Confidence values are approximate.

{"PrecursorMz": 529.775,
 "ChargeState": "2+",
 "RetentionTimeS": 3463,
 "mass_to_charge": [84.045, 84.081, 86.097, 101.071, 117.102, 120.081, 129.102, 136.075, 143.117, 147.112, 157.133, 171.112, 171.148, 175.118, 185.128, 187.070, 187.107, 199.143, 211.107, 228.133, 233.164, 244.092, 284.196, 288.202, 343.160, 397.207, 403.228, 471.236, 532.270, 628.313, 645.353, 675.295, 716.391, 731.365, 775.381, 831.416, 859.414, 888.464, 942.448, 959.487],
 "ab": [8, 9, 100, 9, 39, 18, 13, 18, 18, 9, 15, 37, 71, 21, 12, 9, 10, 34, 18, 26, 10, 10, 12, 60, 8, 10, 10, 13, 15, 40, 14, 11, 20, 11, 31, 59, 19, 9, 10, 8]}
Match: VQDALEDLR
P(correct): 0.99
Formula: C44H75N13O17; Backbone bonds with an ion: 7 of 8; Order taken from the database: V1-Q2
Peak labels: 86.097 (imm. L/I) | 288.202 (y2) | 831.416 (y7) | 228.133 (b2) | 175.118 (y1) | 716.391 (y6) | 211.107 (b2-NH3) | 532.270 (y4) | 157.133 (AL-CO internal) | 645.353 (y5) | 471.236 (y8-H2O^2) | 185.128 (AL internal) | 403.228 (y3) | 244.092 (QD internal) | 942.448 (y8-NH3) | 101.071 (imm. Q) | 187.070 (DA internal) | 343.160 (b3) | 84.045 (imm. E-H2O)

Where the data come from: The sample was sourced from Sparus aurata. Recorded for this sample: material: skin mucus; treatment: hypoxia. Proteolysis was carried out with trypsin. The instrument in this experiment was Q Exactive.